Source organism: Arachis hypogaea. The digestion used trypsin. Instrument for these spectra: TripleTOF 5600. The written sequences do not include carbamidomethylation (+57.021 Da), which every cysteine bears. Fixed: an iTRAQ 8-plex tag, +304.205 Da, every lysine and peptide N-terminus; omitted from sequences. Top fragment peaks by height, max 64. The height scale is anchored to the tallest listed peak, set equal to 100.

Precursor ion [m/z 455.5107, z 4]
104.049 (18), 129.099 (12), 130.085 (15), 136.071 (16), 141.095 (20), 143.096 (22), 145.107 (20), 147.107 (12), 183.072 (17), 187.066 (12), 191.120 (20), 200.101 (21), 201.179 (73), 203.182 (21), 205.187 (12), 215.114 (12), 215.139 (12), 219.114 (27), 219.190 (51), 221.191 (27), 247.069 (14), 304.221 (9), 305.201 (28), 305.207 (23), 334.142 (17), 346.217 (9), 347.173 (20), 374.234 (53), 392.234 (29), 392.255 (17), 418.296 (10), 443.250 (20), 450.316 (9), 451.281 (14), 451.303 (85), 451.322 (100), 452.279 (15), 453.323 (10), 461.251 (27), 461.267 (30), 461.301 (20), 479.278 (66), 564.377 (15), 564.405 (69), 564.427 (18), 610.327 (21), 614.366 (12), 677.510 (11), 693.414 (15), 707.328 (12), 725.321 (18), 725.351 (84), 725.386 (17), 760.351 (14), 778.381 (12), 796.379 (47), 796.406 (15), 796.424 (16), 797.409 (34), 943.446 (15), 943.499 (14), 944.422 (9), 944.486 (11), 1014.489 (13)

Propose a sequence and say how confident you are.
SSMDAFAQILK, 0.99

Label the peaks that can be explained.
y1+ = 451.322, b4+ = 725.351, y2+ = 564.405, b2+ = 479.278, b5+ = 796.379, b2-H2O+ = 461.267, b3+ = 610.327, int FAQ = 347.173, int DAF = 334.142, b6+ = 943.446, a2+ = 451.281, b7+ = 1014.489, b5-H2O+ = 778.381, b4-H2O+ = 707.328

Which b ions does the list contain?
b2, b3, b4, b5, b6 and b7.

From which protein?
ADP,ATP carrier protein (Ahy_A08g040348, A0A445BYZ0), residues 639 to 649 (shared; other genes: 1).

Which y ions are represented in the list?
y1 and y2.